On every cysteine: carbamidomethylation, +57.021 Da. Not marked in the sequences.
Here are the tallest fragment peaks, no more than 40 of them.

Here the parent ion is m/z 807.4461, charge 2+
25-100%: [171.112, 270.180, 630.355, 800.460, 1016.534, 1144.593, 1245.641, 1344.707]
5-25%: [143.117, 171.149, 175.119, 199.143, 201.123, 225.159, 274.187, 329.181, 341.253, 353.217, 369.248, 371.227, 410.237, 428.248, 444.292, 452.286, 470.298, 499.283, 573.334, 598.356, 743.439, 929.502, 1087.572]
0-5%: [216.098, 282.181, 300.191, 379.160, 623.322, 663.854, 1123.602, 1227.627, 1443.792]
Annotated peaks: 175.119 -> y1 +R | 274.187 -> y2 +V | 444.292 -> y4 +GI | 573.334 -> y5 +E | 630.355 -> y6 +G | 743.439 -> y7 +I | 800.460 -> y8 +G | 929.502 -> y9 +E | 1016.534 -> y10 +S | 1087.572 -> y11 +A | 1144.593 -> y12 +G | 1245.641 -> y13 +T | 623.322 -> y13 2+ | 1344.707 -> y14 +V | 171.112 -> b2 +VA | 270.180 -> b3 +V | 369.248 -> b4 +V | 470.298 -> b5 +T | 598.356 -> b7 +GA | 1227.627 -> b14 | 663.854 -> y14-H2O 2+ | 452.286 -> b5-H2O | 143.117 -> a2 | 341.253 -> a4 | 171.149 -> internal VV-CO | 199.143 -> internal VV | 201.123 -> internal VT | 216.098 -> internal GAS | 282.181 -> internal VVT-H2O | 300.191 -> internal VVT | 329.181 -> internal VTGA | 371.227 -> internal AVVT
Call: VAVVTGASEGIGEGIVR, probability 99%
Calculated mass: 1612.8784 Da; Bond coverage: 15 of 16; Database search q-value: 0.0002; Observed mass: 1612.878 Da; Order not fixed by the main ion series: V1-A2

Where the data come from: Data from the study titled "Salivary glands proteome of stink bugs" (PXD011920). Peptides were produced with trypsin as the protease. Acquisition was done on Q Exactive Plus.